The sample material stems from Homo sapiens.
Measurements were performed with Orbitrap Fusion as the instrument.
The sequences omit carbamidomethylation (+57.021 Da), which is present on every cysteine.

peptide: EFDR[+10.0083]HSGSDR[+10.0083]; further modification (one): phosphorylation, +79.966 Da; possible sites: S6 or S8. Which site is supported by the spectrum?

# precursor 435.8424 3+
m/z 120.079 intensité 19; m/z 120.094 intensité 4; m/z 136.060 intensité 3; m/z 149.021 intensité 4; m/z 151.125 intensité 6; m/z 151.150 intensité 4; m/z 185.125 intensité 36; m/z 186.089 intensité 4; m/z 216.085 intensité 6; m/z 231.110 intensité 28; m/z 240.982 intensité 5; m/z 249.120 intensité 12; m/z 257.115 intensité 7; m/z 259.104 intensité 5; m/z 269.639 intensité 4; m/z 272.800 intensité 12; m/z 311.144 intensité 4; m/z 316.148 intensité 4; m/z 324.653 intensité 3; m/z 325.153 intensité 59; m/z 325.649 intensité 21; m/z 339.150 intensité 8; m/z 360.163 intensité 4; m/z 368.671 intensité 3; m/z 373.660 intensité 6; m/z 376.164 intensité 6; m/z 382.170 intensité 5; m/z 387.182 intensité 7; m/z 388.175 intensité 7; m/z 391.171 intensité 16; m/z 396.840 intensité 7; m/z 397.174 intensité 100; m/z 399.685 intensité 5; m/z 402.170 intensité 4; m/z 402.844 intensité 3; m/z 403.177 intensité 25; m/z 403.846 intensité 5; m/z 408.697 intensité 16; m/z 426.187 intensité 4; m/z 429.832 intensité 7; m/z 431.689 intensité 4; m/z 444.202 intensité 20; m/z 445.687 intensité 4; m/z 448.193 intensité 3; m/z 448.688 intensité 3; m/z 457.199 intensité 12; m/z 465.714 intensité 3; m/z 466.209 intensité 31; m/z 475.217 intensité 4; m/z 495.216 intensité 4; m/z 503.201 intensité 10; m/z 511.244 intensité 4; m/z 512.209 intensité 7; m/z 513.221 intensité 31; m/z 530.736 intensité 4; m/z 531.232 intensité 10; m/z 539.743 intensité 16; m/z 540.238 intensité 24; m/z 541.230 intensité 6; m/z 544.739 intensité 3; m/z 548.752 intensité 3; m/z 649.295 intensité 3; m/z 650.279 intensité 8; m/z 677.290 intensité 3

The residue carrying it is S6: EFDR[+10.0083]HS[+79.9663]GSDR[+10.0083]. Fits S6, not S8: y3 at 387.182 and y4 at 444.202.

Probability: 0.98
Matched peaks: [(120.08, "immonium F"), (185.13, "y1"), (249.12, "a2"), (257.12, "y5-H3PO4++"), (259.10, "b2-H2O"), (325.65, "y6-H3PO4++"), (339.15, "b5-H2O++"), (387.18, "y3"), (403.18, "precursor-H3PO4+++"), (408.70, "y7-H3PO4++"), (426.19, "y4-H2O"), (429.83, "precursor-H2O+++"), (444.20, "y4"), (448.69, "y7-H2O++"), (466.21, "y8-H3PO4++"), (512.21, "b9-H3PO4++"), (513.22, "y5-H3PO4"), (539.74, "y9-H3PO4++"), (540.24, "b4-H2O"), (541.23, "b4-NH3"), (650.28, "y6-H3PO4"), (677.29, "b5-H2O")]